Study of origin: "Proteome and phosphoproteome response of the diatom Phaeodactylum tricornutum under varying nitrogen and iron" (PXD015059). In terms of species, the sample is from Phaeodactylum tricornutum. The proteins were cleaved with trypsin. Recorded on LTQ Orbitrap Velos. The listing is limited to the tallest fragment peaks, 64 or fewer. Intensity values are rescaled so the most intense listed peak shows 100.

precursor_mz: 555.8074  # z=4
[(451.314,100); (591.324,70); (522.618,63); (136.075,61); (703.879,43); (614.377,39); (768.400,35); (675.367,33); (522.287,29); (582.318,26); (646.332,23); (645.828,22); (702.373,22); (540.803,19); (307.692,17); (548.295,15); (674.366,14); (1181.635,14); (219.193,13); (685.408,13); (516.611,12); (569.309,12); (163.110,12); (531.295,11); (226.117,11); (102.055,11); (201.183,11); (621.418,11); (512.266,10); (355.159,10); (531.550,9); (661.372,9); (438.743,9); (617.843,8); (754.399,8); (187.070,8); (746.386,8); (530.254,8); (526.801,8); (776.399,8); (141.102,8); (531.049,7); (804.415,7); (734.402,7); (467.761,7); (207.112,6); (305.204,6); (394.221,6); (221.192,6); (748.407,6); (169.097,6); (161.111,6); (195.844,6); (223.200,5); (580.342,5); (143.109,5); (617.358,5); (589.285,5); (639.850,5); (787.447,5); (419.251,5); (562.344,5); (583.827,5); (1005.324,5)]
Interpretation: [iTRAQ8plex]-RLFTEETPAGEAYK[iTRAQ8plex]
Conf.: 0.99
Alternatives: none close
Modified residues: an iTRAQ 8-plex tag on the N-terminus and an iTRAQ 8-plex tag on K14
Elemental formula: C86[13C]14H158N24[15N]2O30
Bond coverage: 8 of 13
From protein: ferredoxin--NADP(+) reductase (PHATRDRAFT_23717, B7GCT8)
Position in protein: 209-222
Observed mass: 2219.200 Da
Peak labels:
- 102.055: imm. E
- 136.075: imm. Y
- 141.102: int PA-CO
- 169.097: int PA
- 187.070: int GE
- 226.117: int PAG
- 307.692: y2(2+)
- 355.159: int PAGE
- 451.314: y1
- 467.761: b5-NH3(2+)
- 540.803: b6(2+)
- 582.318: b7-H2O(2+)
- 591.324: b7(2+)
- 614.377: y2
- 639.850: b8(2+)
- 675.367: b9(2+)
- 685.408: y3
- 703.879: b10(2+)
- 768.400: b11(2+)
- 1181.635: b7